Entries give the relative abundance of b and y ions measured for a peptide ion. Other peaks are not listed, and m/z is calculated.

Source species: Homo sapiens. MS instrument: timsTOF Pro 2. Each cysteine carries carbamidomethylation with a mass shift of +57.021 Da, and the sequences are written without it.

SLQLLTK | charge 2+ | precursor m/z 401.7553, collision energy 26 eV
329.182;52 <b3>
361.245;34 <y3>
442.266;32 <b4>
474.329;84 <y4>
555.350;31 <b5>
602.387;100 <y5>
715.471;30 <y6>

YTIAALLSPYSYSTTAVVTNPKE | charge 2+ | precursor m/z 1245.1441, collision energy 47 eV
373.208;34 <y3>
449.239;31 <b4>
487.251;100 <y4>
520.277;35 <b5>
588.299;92 <y5>
633.361;34 <b6>
687.367;36 <y6>
746.445;57 <b7>
786.436;16 <y7>
833.477;98 <b8>
958.520;43 <y9>
1059.568;33 <y10>
1146.600;19 <y11>
1309.663;35 <y12>
1531.768;9 <b14>
1632.816;8 <b15>
1656.812;48 <y15>

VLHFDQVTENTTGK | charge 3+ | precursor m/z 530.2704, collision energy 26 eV
305.182;28 <y3>
325.161;33 <y6^2>
350.219;17 <b3>
370.690;40 <b6^2>
470.748;13 <b8^2>
497.287;21 <b4>
520.273;62 <y5>
612.314;64 <b5>
649.315;40 <y6>
740.373;74 <b6>
750.363;100 <y7>
839.441;40 <b7>
849.431;20 <y8>
940.489;22 <b8>

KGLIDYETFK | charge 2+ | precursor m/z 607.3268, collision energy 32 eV
395.229;81 <y3>
412.292;64 <b4>
524.271;71 <y4>
527.319;90 <b5>
687.335;92 <y5>
690.382;48 <b6>
802.362;65 <y6>
819.425;90 <b7>
915.446;100 <y7>
920.472;12 <b8>
1028.530;95 <y8>
1067.541;98 <b9>
1085.551;67 <y9>

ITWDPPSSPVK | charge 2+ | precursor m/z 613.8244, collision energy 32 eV
343.234;3 <y3>
430.266;4 <y4>
516.245;10 <b4>
517.298;5 <y5>
613.298;5 <b5>
614.351;15 <y6>
710.351;2 <b6>
711.404;100 <y7>
797.383;4 <b7>
826.430;31 <y8>
884.415;4 <b8>
981.468;2 <b9>
1012.510;22 <y9>
1080.536;1 <b10>
1113.557;9 <y10>

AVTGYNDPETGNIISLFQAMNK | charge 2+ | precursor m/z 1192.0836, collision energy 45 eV
392.196;65 <y3>
463.233;43 <y4>
492.245;89 <b5>
591.292;89 <y5>
606.288;85 <b6>
721.315;57 <b7>
738.360;69 <y6>
851.444;54 <y7>
938.476;45 <y8>
947.411;41 <b9>
1051.560;100 <y9>
1164.645;21 <y10>
1332.607;29 <b13>
1335.709;11 <y12>
1436.757;10 <y13>
1445.691;50 <b14>